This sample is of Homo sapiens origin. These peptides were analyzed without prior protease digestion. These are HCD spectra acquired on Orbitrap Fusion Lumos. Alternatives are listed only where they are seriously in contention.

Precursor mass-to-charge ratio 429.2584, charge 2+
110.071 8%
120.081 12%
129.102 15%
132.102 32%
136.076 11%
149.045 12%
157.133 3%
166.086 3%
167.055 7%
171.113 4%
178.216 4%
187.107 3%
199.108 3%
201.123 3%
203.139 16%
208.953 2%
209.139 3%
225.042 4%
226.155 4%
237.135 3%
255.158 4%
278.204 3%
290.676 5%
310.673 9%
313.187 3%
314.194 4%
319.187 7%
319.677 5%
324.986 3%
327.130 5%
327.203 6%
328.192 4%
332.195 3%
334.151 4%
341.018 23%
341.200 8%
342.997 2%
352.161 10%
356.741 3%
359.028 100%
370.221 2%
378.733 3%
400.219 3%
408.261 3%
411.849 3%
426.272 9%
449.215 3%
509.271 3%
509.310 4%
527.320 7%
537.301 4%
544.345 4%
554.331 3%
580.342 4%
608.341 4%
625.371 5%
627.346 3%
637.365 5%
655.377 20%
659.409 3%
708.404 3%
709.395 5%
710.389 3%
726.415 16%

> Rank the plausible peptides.
TPKVTQAL
Assignment confidence: 0.99
Alternative assignments: n/a

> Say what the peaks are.
y1+ 132.102, a2+ 171.113, b2+ 199.108, y2+ 203.139, b5-H2O++ 255.158, y3-H2O+ 313.187, b6-H2O++ 319.187, b6-NH3++ 319.677, b3+ 327.203, b6++ 328.192, y7-NH3++ 370.221, y7++ 378.733, internal-VTQA 400.219, b4-H2O+ 408.261, b4+ 426.272, b5-H2O+ 509.310, b5+ 527.320, internal-PKVTQ 554.331, internal-PKVTQA 625.371, b6-H2O+ 637.365, b6+ 655.377, y6+ 659.409, b7-H2O+ 708.404, b7-NH3+ 709.395, b7+ 726.415

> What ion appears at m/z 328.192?
You are looking at b6++ at m/z 328.192, which corresponds to the first 6 residues (TPKVTQ), charge 2+.